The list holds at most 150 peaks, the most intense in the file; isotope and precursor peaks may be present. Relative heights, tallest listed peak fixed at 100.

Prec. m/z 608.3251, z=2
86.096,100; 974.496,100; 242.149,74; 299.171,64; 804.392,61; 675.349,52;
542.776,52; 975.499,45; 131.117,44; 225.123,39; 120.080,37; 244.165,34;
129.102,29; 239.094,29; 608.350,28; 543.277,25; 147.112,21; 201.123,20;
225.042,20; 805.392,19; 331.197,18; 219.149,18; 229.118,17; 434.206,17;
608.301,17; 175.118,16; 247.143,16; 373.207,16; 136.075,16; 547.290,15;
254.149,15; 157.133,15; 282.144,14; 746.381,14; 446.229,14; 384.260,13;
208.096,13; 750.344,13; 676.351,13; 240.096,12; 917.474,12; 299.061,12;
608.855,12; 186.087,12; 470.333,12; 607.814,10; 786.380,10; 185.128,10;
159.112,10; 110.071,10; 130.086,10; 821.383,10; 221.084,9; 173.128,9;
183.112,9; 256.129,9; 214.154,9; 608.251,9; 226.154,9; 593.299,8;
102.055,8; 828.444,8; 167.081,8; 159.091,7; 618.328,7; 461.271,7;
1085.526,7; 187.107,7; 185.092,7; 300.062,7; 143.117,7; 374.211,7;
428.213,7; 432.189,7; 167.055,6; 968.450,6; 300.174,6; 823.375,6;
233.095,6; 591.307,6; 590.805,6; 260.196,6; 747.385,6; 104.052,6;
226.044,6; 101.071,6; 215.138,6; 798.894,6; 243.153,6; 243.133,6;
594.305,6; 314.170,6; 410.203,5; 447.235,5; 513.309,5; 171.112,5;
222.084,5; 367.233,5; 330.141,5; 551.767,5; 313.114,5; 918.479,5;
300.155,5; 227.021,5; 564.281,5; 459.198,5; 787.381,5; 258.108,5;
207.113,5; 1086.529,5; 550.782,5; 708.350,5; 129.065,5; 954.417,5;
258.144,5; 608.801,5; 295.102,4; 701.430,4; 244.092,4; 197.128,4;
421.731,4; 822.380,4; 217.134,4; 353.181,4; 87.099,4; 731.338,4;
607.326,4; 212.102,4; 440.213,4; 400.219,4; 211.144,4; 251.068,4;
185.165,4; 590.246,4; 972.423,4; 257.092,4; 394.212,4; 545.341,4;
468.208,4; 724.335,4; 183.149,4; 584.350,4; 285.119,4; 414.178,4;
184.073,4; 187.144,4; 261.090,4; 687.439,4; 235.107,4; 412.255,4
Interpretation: IQGIEGALCSPK - secure, 99%
Modifications: none
Chemical formula: C52H90N14O17S
Theoretical neutral mass: 1214.6329 Da
Mass error: +2.3 ppm
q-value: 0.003
Order not shown by the fragments: I1-Q2
Interpreted peaks: 86.096 [L/I immonium], 974.496 [y10], 242.149 [b2], 299.171 [b3], 804.392 [y8], 675.349 [y7], 542.776 [y11-H2O++], 975.499 [y10 13C], 225.123 [b2-NH3], 244.165 [y2], 129.102 [y1-H2O], 543.277 [y11-H2O++ 13C], 147.112 [y1], 805.392 [y8 13C], 331.197 [y3], 434.206 [y4], 547.290 [y5], 157.133 [AL-CO internal], 282.144 [b3-NH3], 384.260 [a4], 676.351 [y7 13C], 240.096 [EGA-H2O internal], 917.474 [y9], 186.087 [QG internal], 786.380 [y8-H2O], 185.128 [AL internal], 130.086 [y1-NH3], 214.154 [a2], 226.154 [y2-H2O], 102.055 [E immonium], 167.081 [SP-H2O internal], 618.328 [y6], 1085.526 [y11-NH3], 185.092 [SP internal], 143.117 [GI-CO internal], 428.213 [QGIE internal], 300.174 [b3 13C], 101.071 [Q immonium], 215.138 [IE-CO internal], 243.153 [b2 13C], 243.133 [IE internal], 314.170 [y3-NH3], 171.112 [GI internal], 918.479 [y9 13C], 300.155 [GIE internal], 787.381 [y8-H2O 13C], 258.108 [EGA internal], 1086.529 [y11-NH3 13C], 129.065 [GA internal], 87.099 [L/I immonium 13C], 412.255 [b4]

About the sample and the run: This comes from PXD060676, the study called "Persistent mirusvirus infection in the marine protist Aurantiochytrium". The sample: organism: Aurantiochytrium limacinum; strain: ATCC MYA-1381. Peptides were generated by digestion with trypsin. MS instrument: Orbitrap Fusion Lumos | fragmentation: HCD.